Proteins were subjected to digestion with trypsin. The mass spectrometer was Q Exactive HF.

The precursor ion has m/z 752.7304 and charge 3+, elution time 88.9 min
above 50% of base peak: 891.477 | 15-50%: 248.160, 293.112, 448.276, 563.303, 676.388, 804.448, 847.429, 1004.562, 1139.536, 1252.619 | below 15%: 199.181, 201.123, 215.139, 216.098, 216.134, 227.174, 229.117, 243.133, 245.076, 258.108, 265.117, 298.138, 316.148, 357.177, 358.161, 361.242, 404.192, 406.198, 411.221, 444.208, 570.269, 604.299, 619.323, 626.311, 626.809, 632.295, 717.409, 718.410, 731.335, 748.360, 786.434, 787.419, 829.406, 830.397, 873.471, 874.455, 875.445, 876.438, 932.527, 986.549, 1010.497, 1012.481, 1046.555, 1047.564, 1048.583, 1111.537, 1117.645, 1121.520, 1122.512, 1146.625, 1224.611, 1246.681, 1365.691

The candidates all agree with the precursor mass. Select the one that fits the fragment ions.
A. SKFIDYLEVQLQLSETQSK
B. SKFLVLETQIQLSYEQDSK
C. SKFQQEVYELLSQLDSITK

Option C.

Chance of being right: 0.99
Explained peaks: y8 at 891.477 | b9 at 1139.536 | y9 at 1004.562 | y6 at 676.388 | b7 at 847.429 | b10 at 1252.619 | y5 at 563.303 | y2 at 248.160 | y7 at 804.448 | y4 at 448.276 | int(YE) at 293.112 | b8 at 1010.497 | y7-NH3 at 787.419 | y10 at 1117.645 | b6 at 748.360 | b9++ at 570.269 | int(SQ) at 216.098 | b2 at 216.134 | int(LS) at 201.123 | y8-NH3 at 874.455 | int(YEL) at 406.198 | y8-H2O at 873.471 | int(LL-CO) at 199.181 | y9-H2O at 986.549 | y3 at 361.242 | b7-NH3 at 830.397 | b9-NH3 at 1122.512 | y11 at 1246.681 | int(SQLD) at 444.208 | int(IT) at 215.139 | b5 at 619.323 | int(QEV) at 357.177 | y7-H2O at 786.434 | b11 at 1365.691 | int(YE-CO) at 265.117 | b9-H2O at 1121.520 | int(LDS-H2O) at 298.138 | b10++ at 626.809 | int(LL) at 227.174 | int(LDS) at 316.148 | int(EL) at 243.133 | b6-NH3 at 731.335 | int(EV) at 229.117 | int(QE) at 258.108 | a9 at 1111.537 | int(FQQ) at 404.192